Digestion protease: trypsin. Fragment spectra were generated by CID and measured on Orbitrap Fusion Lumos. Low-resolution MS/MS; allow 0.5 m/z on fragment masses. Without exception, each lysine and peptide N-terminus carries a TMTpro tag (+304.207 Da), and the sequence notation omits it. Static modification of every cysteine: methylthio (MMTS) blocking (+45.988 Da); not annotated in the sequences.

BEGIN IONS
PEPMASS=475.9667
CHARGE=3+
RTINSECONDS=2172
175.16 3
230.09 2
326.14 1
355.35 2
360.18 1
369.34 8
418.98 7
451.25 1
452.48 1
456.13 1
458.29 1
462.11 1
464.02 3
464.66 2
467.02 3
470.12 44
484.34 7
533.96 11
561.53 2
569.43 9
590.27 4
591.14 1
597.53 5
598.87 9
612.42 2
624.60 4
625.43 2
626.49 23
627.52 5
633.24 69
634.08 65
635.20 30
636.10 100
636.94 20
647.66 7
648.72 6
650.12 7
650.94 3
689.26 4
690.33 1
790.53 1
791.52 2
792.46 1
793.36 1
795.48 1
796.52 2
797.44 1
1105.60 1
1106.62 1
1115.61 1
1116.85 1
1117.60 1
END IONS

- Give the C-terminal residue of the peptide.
  Arginine [R].

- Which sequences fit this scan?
  KVMVANR 99%

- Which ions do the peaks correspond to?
  470.12 precursor-H2O³⁺; 626.49 b6²⁺; 533.96 b4²⁺; 569.43 b5²⁺; 369.34 b1²⁺; 418.98 b2²⁺; 484.34 b3²⁺; 689.26 y6; 590.27 y5; 175.16 y1; 230.09 y4²⁺; 591.14 y5+i; 690.33 y6+i

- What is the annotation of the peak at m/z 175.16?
  You are looking at y1 at m/z 175.16, which corresponds to the last residue (R), charge 1+.

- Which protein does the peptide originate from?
  Pyruvate carboxylase, mitochondrial (PC, P11498), residues 39 to 45.